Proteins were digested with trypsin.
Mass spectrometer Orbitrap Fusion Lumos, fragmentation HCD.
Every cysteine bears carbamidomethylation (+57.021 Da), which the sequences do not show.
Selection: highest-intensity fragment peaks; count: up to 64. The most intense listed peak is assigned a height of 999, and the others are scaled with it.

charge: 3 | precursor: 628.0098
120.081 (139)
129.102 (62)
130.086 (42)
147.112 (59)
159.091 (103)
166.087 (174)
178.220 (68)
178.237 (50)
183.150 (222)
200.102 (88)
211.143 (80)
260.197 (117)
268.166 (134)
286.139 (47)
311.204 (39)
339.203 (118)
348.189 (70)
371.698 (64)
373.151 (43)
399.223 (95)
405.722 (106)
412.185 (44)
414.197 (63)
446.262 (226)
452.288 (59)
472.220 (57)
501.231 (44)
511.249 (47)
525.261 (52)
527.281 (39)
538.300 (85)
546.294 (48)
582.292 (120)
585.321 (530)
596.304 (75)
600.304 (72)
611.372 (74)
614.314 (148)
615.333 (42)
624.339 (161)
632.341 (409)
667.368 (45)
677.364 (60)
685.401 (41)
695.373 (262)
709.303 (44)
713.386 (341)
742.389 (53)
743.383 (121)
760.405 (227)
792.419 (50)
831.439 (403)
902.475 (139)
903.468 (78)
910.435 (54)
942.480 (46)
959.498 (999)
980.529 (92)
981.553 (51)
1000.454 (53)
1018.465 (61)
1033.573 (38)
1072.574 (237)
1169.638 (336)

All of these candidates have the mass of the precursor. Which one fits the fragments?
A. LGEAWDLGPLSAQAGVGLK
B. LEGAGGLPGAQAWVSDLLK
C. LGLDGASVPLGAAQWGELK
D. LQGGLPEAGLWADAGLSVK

Answer: C, LGLDGASVPLGAAQWGELK. Matched b and y ions: 2 for A, 3 for B, 17 for C and 4 for D.

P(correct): 0.99
Peak assignments: [(147.112, "y1"), (260.197, "y2"), (446.262, "y4"), (632.341, "y5"), (760.405, "y6"), (831.439, "y7"), (902.475, "y8"), (959.498, "y9"), (1072.574, "y10"), (1169.638, "y11"), (585.321, "y11 2+"), (742.389, "y15 2+"), (399.223, "b4"), (527.281, "b6"), (614.314, "b7"), (713.386, "b8"), (980.529, "b11"), (129.102, "y1-H2O"), (130.086, "y1-NH3"), (743.383, "y6-NH3"), (371.698, "y6-H2O 2+"), (942.480, "y9-NH3"), (596.304, "b7-H2O"), (695.373, "b8-H2O"), (792.419, "b9-H2O"), (1033.573, "b12-H2O"), (183.150, "internal-PL-CO"), (200.102, "internal-AQ"), (211.143, "internal-PL"), (268.166, "internal-PLG"), (286.139, "internal-GLD"), (339.203, "internal-PLGA"), (373.151, "internal-WGE"), (538.300, "internal-PLGAAQ"), (159.091, "imm W")]